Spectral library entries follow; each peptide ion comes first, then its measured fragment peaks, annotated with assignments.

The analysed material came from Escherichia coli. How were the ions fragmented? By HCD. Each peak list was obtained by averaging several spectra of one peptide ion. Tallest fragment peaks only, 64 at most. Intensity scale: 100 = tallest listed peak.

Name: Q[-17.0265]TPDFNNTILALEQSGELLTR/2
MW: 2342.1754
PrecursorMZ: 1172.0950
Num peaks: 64
175.1192 31 y1+
183.1492 17
187.0721 8
211.1446 15
213.0870 10 b2+
226.1183 52
228.1341 11
276.1671 14 y2+
284.1964 21
360.1541 10 internal PDF
389.2514 13 y3+
398.7381 9
474.1987 9 internal PDFN
486.2931 13
502.3356 12 y4+
564.2872 11
612.3439 19
627.3205 12
688.3993 18 y6+
697.4365 11
725.4333 34
775.4322 19 y7+
796.4683 30
805.4658 8
881.5575 12
903.4862 22 y8+
909.5574 34
995.5961 12
1023.5979 100
1032.5360 36 y9+
1034.5264 12
1068.5317 8
1086.0262 12
1145.6243 30 y10+
1146.6202 30 y10+ M+1
1190.6060 31
1202.6196 11
1216.6552 45 y11+
1245.1343 9
1250.6823 10
1264.6294 8
1293.6333 9
1296.6635 9
1329.7408 42 y12+
1330.7426 47 y12+ M+1
1337.1628 8
1339.6812 17
1340.6658 12
1351.7340 19
1352.7449 19
1379.7391 31
1380.7476 42
1400.6801 13
1442.8007 11
1443.7562 21
1444.2008 16
1444.7382 19
1468.7070 9
1544.8490 10
1654.7913 11
1655.7838 13 b15+
2131.0691 11
2132.1052 30
2134.0566 15
Probability correct: 99%

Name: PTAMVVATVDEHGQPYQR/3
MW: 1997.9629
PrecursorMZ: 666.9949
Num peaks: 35
147.1127 19
171.1128 79 a2+
173.1284 15 internal TV-CO
175.1188 53 y1+
181.0969 62 b2-H2O+
187.1440 14
199.1076 46 b2+
199.1802 15
200.1393 22
201.1231 13 internal TV
203.0852 25 internal AM
228.1343 22
231.1160 20 internal MV
252.1343 68 b3-H2O+
254.1492 18
270.1448 75 b3+
302.1531 31 internal AMV
304.1322 20 internal TAM
325.1866 19
341.0164 15
353.2184 9
359.0278 39
373.1887 24 a4+
401.1823 40 b4+
443.2197 24 y7++
500.2542 20 b5+
563.2943 100 y4+
700.8309 43 y12++
748.3734 72 y6+
750.3664 42 y13++
885.4310 48 y7+
1014.4736 32 y8+
1129.4987 52 y9+
1329.6184 30 y11+
1400.6553 34 y12+
Probability correct: 99%